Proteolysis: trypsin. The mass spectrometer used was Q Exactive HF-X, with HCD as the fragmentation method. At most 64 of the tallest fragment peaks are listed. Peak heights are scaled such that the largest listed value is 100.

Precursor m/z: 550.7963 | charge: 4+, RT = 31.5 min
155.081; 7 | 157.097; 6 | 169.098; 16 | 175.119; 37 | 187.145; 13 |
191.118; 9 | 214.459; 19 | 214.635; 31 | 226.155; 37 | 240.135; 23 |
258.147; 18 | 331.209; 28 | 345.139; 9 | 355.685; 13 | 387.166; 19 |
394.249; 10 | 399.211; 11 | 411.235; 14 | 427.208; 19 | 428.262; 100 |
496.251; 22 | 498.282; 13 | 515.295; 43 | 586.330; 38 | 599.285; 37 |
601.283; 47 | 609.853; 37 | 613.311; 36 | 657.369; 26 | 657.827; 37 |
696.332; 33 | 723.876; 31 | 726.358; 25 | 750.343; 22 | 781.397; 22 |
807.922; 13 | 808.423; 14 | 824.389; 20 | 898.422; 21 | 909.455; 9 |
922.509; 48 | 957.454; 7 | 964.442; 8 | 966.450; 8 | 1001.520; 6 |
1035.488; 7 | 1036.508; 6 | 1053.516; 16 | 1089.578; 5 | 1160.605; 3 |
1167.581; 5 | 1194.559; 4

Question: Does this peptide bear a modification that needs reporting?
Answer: No modifications to list.

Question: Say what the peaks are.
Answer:
155.08	internal PG
157.10	internal GV
169.10	internal PA
175.12	y1+
191.12	a2+
214.64	y4++
226.16	internal PK
240.14	internal APA
258.15	y5++
331.21	y3+
355.69	b7++
399.21	a4+
411.24	y4-NH3+
427.21	b4+
428.26	y4+
515.30	y5+
586.33	y6+
613.31	b6+
657.37	y7+
723.88	b15++
781.40	b8+
807.92	b17++
808.42	y9-NH3+
909.46	b9+
922.51	y10+
1035.49	b11-H2O+
1053.52	b11+

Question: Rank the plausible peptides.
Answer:
1. FAAHVSPAQGSPKPAPAASPGVR | 99%

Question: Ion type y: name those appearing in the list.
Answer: y1, y3, y4, y5, y6, y7 and y10.

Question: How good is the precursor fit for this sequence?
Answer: m/z (calc) = 550.7960; error = +0.5 ppm.

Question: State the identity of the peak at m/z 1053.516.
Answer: Identity of m/z 1053.516: b11+ - the first 11 residues (FAAHVSPAQGS), charge 1+.